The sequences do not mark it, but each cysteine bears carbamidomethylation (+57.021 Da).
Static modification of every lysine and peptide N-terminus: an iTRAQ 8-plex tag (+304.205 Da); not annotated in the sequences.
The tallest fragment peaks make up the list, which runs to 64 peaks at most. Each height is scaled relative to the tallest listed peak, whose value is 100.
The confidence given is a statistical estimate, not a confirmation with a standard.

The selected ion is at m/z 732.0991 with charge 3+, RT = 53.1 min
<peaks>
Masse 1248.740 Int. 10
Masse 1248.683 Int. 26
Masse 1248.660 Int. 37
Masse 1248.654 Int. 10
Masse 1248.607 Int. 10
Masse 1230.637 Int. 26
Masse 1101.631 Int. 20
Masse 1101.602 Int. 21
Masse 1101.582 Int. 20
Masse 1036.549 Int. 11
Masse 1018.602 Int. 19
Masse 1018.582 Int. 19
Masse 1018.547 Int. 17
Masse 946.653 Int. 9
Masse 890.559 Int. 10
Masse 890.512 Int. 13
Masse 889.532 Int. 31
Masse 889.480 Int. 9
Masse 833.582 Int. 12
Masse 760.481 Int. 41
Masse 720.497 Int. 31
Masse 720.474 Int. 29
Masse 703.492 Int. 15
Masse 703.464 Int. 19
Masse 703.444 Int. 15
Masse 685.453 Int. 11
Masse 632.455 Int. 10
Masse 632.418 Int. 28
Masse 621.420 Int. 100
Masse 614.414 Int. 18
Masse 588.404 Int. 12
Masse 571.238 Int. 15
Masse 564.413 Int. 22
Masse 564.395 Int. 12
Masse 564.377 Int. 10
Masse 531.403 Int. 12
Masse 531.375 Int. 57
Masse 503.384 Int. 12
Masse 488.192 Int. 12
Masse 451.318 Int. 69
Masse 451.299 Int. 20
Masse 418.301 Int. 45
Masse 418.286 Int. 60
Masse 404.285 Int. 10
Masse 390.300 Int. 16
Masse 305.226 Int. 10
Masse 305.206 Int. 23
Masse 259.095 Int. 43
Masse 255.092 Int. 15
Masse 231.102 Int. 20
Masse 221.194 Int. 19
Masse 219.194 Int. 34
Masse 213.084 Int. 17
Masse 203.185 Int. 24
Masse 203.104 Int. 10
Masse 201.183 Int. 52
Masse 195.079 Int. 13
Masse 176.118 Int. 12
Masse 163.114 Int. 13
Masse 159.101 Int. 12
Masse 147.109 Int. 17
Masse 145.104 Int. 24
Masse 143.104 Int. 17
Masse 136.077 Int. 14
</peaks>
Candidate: LITAGEETELLVGLK
Confidence: 0.99
Calculated mass: 2193.3082 Da
Precursor mass error: -14.9 ppm
Matched intensity: 43%
Backbone bonds with an ion: 13 of 14
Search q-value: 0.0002
Residues the ladder does not order: T8-E9
Ion assignments: 451.32 y1, 564.40 y2, 621.42 y3, 720.50 y4, 833.58 y5, 946.65 y6, 418.30 b1, 531.38 b2, 632.42 b3, 703.46 b4, 760.48 b5, 889.53 b6, 1018.58 b7, 1248.66 b9, 614.41 b3-H2O, 685.45 b4-H2O, 1101.60 b8-H2O, 1230.64 b9-H2O, 390.30 a1, 503.38 a2

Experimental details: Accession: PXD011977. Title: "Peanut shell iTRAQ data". Organism of origin: Arachis hypogaea. Sample details: run type: fraction series; material: shell; extract: high-pH reversed-phase peptide fraction; itraq channels: mixed treatment conditions. Cleavage enzyme: trypsin. Data were collected on TripleTOF 5600.